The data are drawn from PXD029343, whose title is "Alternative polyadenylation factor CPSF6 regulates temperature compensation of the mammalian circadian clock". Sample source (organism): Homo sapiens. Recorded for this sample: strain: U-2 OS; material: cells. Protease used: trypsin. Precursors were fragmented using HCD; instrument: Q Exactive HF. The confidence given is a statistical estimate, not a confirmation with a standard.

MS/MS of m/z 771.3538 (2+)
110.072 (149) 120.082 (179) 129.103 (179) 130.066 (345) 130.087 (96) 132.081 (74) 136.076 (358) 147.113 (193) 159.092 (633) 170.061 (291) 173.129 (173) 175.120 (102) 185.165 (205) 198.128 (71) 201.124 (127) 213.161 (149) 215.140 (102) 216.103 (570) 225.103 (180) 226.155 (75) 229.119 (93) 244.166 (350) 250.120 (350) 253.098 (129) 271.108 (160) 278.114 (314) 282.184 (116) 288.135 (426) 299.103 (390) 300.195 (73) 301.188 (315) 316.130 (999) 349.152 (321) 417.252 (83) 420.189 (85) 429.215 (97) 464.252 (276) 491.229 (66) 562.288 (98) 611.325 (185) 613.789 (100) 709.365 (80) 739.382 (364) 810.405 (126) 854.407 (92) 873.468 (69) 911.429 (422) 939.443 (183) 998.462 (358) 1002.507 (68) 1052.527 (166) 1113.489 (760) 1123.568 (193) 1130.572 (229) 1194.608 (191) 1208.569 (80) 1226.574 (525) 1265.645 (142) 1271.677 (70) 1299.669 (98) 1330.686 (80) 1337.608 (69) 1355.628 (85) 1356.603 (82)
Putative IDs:
1. WELN(+0.98)SGDGAFYGPK, probability 99%
Elemental formula: C71H96N16O23; Theoretical neutral mass: 1540.6834 Da; Mass error: +6.2 ppm; Matched intensity: 54%; Bonds covered: 12 of 13; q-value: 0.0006; Protein match: Threonine--tRNA ligase 1, cytoplasmic (TARS1, P26639); Species: Homo sapiens
Marked peaks:
mz,ion
120.082,F immonium
129.103,y1-H2O
130.087,y1-NH3
136.076,Y immonium
147.113,y1
159.092,W immonium
201.124,internal-LN(+0.98)-CO
226.155,y2-H2O
229.119,internal-LN(+0.98)
244.166,y2
288.135,a2
301.188,y3
316.130,b2
429.215,b3
464.252,y4
611.325,y5
613.789,y12++
739.382,y7
854.407,y8
911.429,y9
998.462,y10
1113.489,y11
1208.569,y12-H2O
1226.574,y12
1337.608,y13-H2O
1355.628,y13